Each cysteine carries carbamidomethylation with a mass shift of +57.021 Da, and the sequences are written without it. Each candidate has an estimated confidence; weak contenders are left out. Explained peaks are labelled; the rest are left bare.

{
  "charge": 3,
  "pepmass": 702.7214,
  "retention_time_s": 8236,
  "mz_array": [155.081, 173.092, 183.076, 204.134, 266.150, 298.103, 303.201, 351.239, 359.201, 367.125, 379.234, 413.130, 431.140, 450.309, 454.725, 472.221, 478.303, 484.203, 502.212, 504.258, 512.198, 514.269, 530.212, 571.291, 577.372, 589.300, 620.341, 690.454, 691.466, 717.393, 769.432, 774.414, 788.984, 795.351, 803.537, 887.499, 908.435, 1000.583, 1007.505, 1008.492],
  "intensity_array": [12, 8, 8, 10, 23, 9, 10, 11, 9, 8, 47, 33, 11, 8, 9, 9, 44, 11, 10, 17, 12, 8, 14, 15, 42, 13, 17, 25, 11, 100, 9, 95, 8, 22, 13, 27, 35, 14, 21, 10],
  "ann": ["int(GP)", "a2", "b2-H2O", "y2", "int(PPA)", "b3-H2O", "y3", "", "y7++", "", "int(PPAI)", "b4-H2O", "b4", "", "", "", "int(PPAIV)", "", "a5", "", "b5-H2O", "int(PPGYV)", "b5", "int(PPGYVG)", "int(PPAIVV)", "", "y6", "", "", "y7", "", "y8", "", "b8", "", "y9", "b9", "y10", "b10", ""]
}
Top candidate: EADDVPPAIVVLIGPPGYVGK [99%]
Modifications: none
Elemental formula: C98H156N22O29
Calculated mass: 2105.1409 Da
Bond coverage: 12 of 20
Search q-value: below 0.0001
From protein: diguanylate cyclase (B9G79_14755, A0A1Z3NB86)
Species: Bdellovibrio bacteriovorus
Order not fixed by the main ion series: E1-D4, P6-A8, P16-Y18, G20-K21

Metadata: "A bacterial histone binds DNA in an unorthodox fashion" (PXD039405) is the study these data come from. Sample details: organism: Bdellovibrio bacteriovorus; material: cells; extract: whole cell extract; method: Q Exactive, HCD, 120 min gradient. Digest: trypsin. Fragmentation was done with HCD.